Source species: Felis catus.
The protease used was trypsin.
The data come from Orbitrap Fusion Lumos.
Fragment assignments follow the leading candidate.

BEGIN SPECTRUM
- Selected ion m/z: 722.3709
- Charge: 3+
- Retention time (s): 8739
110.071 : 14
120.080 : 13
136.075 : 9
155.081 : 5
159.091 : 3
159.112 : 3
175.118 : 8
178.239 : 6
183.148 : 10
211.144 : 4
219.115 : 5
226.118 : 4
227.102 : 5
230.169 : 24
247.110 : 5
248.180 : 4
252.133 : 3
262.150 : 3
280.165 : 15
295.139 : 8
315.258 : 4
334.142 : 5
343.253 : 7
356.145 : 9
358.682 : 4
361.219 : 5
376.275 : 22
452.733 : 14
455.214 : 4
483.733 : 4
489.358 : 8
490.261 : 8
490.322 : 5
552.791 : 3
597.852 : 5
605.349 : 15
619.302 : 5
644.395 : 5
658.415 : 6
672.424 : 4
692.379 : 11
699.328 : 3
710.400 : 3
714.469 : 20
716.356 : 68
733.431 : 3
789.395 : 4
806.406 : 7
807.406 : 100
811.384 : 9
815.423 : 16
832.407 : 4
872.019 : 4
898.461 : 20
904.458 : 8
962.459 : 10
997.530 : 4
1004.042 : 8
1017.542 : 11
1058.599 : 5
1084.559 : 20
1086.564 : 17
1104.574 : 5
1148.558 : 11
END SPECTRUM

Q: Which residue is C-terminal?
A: R, arginine.

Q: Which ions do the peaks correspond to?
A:
175.118  y1
262.150  y2
361.219  y3
490.261  y4
619.302  y5
716.356  y6
358.682  y6^2
815.423  y7
962.459  y8
1148.558  y10
343.253  b1
490.322  b2
605.349  b3
692.379  b4
807.406  b5
904.458  b6
1017.542  b7
1104.574  b8
699.328  y6-NH3
898.461  y8-CH4SO
997.530  y9-CH4SO
1084.559  y10-CH4SO
789.395  b5-H2O
1086.564  b8-H2O
315.258  a1
183.148  PI-CO internal
211.144  PI internal
219.115  VM[Oxidation]-CO internal
227.102  PE internal
247.110  VM[Oxidation] internal
334.142  SVM[Oxidation] internal
356.145  PEE internal
455.214  VPEE internal
120.080  Imm-F
230.169  whole tag

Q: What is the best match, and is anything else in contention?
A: [TMT6plex]-LFDSDPISVM[Oxidation]VPEEVSR
Confidence in the match: near certain
Close rivals: none found